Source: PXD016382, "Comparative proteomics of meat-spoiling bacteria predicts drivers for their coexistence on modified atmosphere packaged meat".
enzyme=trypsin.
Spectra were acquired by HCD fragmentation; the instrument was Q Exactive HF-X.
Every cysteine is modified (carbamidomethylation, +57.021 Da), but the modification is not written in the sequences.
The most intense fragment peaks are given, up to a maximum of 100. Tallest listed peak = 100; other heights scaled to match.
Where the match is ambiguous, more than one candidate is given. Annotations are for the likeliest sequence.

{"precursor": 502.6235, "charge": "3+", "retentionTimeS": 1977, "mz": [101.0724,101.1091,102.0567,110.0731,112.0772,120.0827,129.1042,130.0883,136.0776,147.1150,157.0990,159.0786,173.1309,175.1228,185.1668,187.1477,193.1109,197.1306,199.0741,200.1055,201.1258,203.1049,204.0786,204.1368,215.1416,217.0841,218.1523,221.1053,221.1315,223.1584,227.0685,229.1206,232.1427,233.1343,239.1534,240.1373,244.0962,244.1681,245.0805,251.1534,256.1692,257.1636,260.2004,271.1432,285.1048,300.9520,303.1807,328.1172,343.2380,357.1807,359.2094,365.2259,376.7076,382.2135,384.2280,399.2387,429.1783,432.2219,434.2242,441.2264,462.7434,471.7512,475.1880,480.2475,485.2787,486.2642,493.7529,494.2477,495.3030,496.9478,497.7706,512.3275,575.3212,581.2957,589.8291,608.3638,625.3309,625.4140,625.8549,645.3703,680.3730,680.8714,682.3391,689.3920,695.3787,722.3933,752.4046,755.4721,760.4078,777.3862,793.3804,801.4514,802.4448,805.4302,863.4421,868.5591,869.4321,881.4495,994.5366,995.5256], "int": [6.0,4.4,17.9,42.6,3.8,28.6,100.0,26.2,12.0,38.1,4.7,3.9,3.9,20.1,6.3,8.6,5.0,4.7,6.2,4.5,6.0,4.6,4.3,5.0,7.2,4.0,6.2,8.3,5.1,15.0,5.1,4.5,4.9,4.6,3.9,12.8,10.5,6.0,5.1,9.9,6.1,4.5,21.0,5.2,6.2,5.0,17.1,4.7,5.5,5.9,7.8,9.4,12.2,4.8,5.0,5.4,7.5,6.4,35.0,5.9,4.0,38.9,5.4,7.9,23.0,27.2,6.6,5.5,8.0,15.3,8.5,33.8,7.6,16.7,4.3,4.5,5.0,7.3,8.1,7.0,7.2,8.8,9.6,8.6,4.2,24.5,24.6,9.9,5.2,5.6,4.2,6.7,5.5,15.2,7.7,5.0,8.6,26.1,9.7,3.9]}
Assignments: y1 at 147.1150; y2 at 218.1523; y3 at 365.2259; y4 at 480.2475; y6 at 695.3787; y7 at 752.4046; y7 2+ at 376.7076; y8 at 881.4495; y8 2+ at 441.2264; y9 at 994.5366; y9 2+ at 497.7706; y11 2+ at 589.8291; y13 2+ at 689.3920; b2 at 257.1636; b4 at 399.2387; b5 at 512.3275; b6 at 625.4140; b13 2+ at 680.3730; y1-H2O at 129.1042; y1-NH3 at 130.0883; y2-NH3 at 201.1258; y8-H2O at 863.4421; y8-H2O 2+ at 432.2219; y13-NH3 2+ at 680.8714; b2-H2O at 239.1534; b2-NH3 at 240.1373; b4-NH3 at 382.2135; b5-NH3 at 495.3030; a1 at 101.1091; parent-NH3 3+ at 496.9478; internal AAL at 256.1692; internal QAA at 271.1432; internal QAAL at 384.2280; imm Q at 101.0724; imm E at 102.0567; imm F at 120.0827
Putative peptide: KQAALIEGSKDFAK
Probability correct: 99%
Other candidates: none in contention
PTMs: none | Monoisotopic mass: 1504.8249 Da | Precursor error: +15.7 ppm | Cleavages seen: 12 of 13 | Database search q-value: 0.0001 | Organism: Brochothrix thermosphacta | Order taken from the database: S9-K10